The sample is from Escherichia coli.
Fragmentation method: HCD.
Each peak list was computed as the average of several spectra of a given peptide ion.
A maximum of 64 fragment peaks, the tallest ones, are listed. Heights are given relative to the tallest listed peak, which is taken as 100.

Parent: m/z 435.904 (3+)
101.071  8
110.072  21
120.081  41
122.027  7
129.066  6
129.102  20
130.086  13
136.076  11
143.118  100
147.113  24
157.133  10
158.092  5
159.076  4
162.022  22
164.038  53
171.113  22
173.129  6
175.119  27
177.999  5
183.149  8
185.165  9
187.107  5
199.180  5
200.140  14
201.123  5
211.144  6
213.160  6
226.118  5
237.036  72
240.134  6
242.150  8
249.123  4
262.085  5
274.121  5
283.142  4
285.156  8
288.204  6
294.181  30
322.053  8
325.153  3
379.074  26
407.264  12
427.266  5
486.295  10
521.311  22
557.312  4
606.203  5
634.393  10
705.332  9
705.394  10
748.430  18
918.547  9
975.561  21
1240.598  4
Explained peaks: 147.11 -> y1 +K; 294.18 -> y2 +F; 407.26 -> y3 +L; 521.31 -> y4 +N; 634.39 -> y5 +I; 748.43 -> y6 +N; 918.55 -> y8 +GL; 975.56 -> y9 +G; 171.11 -> b2 +GL; 129.10 -> y1-H2O; 130.09 -> y1-NH3; 143.12 -> a2; 274.12 -> internal LC[Carbamidomethyl]; 285.16 -> internal GLN; 120.08 -> imm(F)
Match: GLC[Carbamidomethyl]GGLNINLFK
Reliability: confident
PTMs: carbamidomethylation on C3 | Monoisotopic mass: 1304.6911 Da | Bonds covered: 9 of 11 | Protein match: ATP synthase gamma chain (atpG, P0ABA6) | Residues: 86-97 | Protein's organism: Escherichia coli | Residues whose order the peaks leave open: G1-L2, G5-L6